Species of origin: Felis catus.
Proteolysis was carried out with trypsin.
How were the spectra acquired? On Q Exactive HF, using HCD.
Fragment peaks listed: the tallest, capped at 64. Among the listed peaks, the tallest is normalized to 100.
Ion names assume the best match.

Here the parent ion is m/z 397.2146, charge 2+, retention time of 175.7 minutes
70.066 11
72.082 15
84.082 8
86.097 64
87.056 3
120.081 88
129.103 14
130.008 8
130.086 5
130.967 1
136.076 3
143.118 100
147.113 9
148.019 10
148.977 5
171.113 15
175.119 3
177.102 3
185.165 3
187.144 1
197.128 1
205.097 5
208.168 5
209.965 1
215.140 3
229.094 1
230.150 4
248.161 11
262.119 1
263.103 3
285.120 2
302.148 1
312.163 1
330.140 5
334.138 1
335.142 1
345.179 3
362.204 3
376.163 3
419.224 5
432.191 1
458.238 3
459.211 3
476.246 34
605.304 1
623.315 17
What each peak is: y1 +K (147.113), y2 +T (248.161), y3 +N (362.204), y4 +G (419.224), y5 +G (476.246), y6 +F (623.315), y6(2+) (312.163), b2 +GL (171.113), y1-18 (129.103), y1-17 (130.086), y2-18 (230.150), y3-17 (345.179), y5-18 (458.238), y6-18 (605.304), a2 (143.118), int. FG-28 (177.102), int. FG (205.097), int. GGN (229.094), int. FGG (262.119), int. GGNT (330.140), int. FGGN (376.163), immonium K-17 (84.082), immonium L/I (86.097), immonium N (87.056), immonium F (120.081)
Proposed sequence: GLFGGNTK 99%
Molecular formula: C35H56N10O11
Precursor error: +2.1 ppm
Matched intensity: 83%
Bond coverage: 6 of 7
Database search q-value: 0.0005
Protein match: NSF attachment protein beta (NAPB, A0ABI7VX53)